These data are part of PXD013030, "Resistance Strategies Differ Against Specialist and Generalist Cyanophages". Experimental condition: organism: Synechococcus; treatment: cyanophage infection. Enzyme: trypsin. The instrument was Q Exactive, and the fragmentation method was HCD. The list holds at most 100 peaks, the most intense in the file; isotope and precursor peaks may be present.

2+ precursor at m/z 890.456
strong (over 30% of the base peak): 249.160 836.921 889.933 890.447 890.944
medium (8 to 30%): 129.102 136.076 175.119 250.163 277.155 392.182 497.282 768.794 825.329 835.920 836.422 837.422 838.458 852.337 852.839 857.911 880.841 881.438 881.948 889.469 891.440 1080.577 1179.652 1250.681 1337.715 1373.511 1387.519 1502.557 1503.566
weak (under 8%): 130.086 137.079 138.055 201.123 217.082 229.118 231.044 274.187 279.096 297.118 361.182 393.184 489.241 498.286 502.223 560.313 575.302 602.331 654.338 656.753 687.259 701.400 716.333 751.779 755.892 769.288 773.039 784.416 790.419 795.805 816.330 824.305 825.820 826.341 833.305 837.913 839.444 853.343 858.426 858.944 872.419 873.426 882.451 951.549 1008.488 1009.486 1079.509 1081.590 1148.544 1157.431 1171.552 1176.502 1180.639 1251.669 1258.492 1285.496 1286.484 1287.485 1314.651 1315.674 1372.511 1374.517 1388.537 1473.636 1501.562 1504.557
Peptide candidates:
1) VDGQSNVEIHVLQGER (prob. 99%)
Bonds covered: 9 of 15 | Neutral mass: 1778.897 Da | Specificity: one end was not made by the enzyme | Order not shown by the fragments: V1-N6, G14-E15
Interpreted peaks: 890.447 -> precursor^2, 890.944 -> precursor^2 isotope, 175.119 -> y1, 891.440 -> precursor^2 2nd isotope, 838.458 -> y7, 881.948 -> precursor-18^2 isotope, 881.438 -> precursor-18^2, 1080.577 -> y9, 1179.652 -> y10, 882.451 -> precursor-18^2 2nd isotope, 951.549 -> y8, 602.331 -> y5, 1081.590 -> y9 isotope, 489.241 -> y4, 701.400 -> y6, 1180.639 -> y10 isotope, 1079.509 -> b10, 361.182 -> y3